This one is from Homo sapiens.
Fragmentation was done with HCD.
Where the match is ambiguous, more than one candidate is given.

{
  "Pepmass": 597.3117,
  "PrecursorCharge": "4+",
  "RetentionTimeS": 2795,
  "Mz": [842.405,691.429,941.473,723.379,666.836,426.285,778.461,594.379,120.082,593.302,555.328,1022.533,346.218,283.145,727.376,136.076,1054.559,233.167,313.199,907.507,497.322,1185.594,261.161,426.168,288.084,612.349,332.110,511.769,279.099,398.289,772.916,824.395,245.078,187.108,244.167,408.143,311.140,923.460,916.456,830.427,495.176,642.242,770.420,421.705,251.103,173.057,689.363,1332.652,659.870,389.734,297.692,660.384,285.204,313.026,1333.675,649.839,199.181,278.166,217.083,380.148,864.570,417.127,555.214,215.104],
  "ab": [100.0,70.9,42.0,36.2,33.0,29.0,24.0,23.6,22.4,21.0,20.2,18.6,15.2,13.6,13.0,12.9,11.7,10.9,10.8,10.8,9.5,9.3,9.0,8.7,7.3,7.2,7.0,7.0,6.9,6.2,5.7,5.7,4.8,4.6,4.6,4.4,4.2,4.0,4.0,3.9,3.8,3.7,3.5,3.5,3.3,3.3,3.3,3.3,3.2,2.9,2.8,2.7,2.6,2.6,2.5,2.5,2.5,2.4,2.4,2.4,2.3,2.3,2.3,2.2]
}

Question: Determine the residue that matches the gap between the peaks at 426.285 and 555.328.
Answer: The distance between the peaks is 129.043, which fits the residue mass of glutamate (E), 129.043.

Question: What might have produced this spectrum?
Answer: RGVLEGDDVLFYDESPPPRPK
Assignment confidence: 0.99

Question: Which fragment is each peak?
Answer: 120.082 [F immonium], 136.076 [Y immonium], 173.057 [internal GD], 187.108 [internal DV-CO], 215.104 [internal DV], 217.083 [internal ES], 233.167 [internal LF-CO], 244.167 [y2], 245.078 [internal DE], 251.103 [internal YD-CO], 261.161 [internal LF], 278.166 [b5++], 279.099 [internal YD], 283.145 [internal FY-CO], 285.204 [a3], 288.084 [internal GDD], 297.692 [y5++], 311.140 [internal FY], 313.199 [b3], 332.110 [internal DES], 346.218 [y6++], 389.734 [y7++], 398.289 [a4], 408.143 [internal YDE], 417.127 [internal EGDD], 421.705 [b8++], 426.168 [internal FYD], 426.285 [b4], 495.176 [internal YDES], 497.322 [y4], 511.769 [y9++], 555.214 [internal FYDE], 555.328 [b5], 593.302 [y10++], 594.379 [y5], 612.349 [b6], 666.836 [y11++], 691.429 [y6], 723.379 [y12++], 727.376 [b7], 772.916 [y13++], 778.461 [y7], 824.395 [b8-H2O], 830.427 [y14++], 842.405 [b8], 907.507 [y8], 916.456 [y16++], 923.460 [b9-H2O], 941.473 [b9], 1022.533 [y9], 1054.559 [b10], 1185.594 [y10]